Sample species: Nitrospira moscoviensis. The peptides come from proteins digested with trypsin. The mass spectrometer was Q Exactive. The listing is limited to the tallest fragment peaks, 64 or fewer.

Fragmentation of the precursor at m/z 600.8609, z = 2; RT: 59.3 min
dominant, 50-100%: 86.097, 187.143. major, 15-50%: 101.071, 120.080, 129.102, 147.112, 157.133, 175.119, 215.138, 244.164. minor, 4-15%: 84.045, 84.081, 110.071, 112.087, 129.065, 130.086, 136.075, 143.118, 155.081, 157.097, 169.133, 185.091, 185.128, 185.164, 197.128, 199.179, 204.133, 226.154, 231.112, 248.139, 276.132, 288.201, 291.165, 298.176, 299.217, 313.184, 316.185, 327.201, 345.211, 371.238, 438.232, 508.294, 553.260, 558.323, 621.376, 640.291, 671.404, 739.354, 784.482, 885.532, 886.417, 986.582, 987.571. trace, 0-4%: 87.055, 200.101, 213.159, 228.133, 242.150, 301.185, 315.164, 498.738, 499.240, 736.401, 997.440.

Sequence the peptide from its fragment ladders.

The precursor appears at m/z 600.8609 with charge 2+; its neutral mass is 1199.707 Da.

y ladder (C-terminus first), start = water + proton (19.018):
y1 147.112: +128.094 = K
y2 244.164: +97.052 = P
y3 345.211: +101.047 = T
y5 558.323: +213.112 = perhaps G + R, or N + V (order unknown)
y6 671.404: +113.081 = L/I
y7 784.482: +113.078 = L/I
y8 885.532: +101.050 = T
y9 986.582: +101.050 = T
How far from the last y ion to MH+? 214.13 = perhaps L/I + T (order unknown)

b series, read from the N-terminus, beginning at a proton (1.007):
b2 215.138: +214.131 = perhaps L/I + T (order unknown)
b3 316.185: +101.047 = T

Putting the steps together: [gap 214.131]TTLL[gap 213.112]TPK. This is not a full sequence. L = Leu or Ile.

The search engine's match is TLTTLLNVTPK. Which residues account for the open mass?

The gap of 214.131 is TL, calculated 214.132.
The gap of 213.112 is NV, calculated 213.111.
Total: 1199.713 Da calculated, 1199.707 Da from the precursor.

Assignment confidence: 99%
Fragment matches: 147.112 y(1) +K | 244.164 y(2) +P | 345.211 y(3) +T | 558.323 y(5) +NV | 671.404 y(6) +L | 784.482 y(7) +L | 885.532 y(8) +T | 986.582 y(9) +T | 215.138 b(2) +TL | 316.185 b(3) +T | 129.102 y(1)-H2O | 130.086 y(1)-NH3 | 226.154 y(2)-H2O | 327.201 y(3)-H2O | 197.128 b(2)-H2O | 298.176 b(3)-H2O | 187.143 a(2) | 228.133 internal LN | 315.164 internal NVT | 84.081 imm(K-NH3) | 86.097 imm(L/I) | 87.055 imm(N)